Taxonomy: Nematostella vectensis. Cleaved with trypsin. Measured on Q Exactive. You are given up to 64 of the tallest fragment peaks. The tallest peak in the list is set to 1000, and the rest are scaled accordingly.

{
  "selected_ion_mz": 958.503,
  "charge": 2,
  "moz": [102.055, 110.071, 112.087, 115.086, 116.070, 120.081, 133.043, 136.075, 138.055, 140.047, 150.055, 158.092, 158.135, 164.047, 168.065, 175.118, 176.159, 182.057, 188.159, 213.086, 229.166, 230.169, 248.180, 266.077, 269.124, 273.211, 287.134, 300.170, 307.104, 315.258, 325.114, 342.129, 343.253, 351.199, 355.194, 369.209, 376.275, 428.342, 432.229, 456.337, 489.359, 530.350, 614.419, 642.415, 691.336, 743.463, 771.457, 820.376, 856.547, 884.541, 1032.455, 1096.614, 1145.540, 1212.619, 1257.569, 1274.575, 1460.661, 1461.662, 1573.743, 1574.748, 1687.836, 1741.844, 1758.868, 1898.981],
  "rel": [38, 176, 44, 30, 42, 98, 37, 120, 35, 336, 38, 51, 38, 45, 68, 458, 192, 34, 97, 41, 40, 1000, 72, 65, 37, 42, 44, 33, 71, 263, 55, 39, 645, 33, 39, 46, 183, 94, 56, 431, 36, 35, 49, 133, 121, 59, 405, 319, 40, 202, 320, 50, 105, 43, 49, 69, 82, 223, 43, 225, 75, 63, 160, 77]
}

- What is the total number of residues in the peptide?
  The peptide has 15 residues.

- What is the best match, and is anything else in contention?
  (+229.16)-LLWEIPDESGSGVER
Certainty: 99%

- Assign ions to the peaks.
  {"immonium E": 102.06, "immonium R-NH3": 112.09, "y1-NH3": 158.09, "y1": 175.12, "internal-PD": 213.09, "cleaved tag": 230.17, "y2-NH3": 287.13, "internal-LW": 300.17, "a1": 315.26, "internal-PDE": 342.13, "b1": 343.25, "a2": 428.34, "b2": 456.34, "a3": 614.42, "b3": 642.42, "y7": 691.34, "a4": 743.46, "b4": 771.46, "y8": 820.38, "a5": 856.55, "b5": 884.54, "y10": 1032.46, "b7": 1096.61, "y11": 1145.54, "y12": 1274.58, "y13": 1460.66, "y14": 1573.74}

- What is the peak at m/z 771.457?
  The annotation at m/z 771.457 is b4, which stands for the first 4 residues (LLWE), charge 1+.

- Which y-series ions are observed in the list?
  y1, y7, y8, y10, y11, y12, y13 and y14.

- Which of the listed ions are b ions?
  b1, b2, b3, b4, b5 and b7.